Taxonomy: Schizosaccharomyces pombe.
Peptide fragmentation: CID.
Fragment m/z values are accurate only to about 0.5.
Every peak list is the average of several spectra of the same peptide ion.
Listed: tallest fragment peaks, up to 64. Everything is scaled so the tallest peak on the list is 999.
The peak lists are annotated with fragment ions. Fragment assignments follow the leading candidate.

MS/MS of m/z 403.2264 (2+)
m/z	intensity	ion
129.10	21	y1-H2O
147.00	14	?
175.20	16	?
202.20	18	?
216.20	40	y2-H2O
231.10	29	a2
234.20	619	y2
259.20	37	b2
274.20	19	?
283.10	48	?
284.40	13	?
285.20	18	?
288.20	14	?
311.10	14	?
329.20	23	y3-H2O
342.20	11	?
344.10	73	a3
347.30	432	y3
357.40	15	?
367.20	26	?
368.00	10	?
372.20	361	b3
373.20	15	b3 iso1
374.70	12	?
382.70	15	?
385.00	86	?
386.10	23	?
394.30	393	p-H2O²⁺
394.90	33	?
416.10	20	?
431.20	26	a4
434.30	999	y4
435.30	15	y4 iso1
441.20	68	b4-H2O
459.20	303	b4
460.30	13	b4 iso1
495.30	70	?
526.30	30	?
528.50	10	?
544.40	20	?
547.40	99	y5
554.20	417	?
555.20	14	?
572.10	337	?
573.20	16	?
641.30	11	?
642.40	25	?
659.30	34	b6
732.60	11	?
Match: E[-18.0106]FLSISK
Assignment confidence: almost certain, 99%
Modifications: cyclisation to pyroglutamate on E1
Intensity explained: 72%
Cleavages seen: 5 of 6
Protein's organism: Schizosaccharomyces pombe
Stretches of unproven order: E1-F2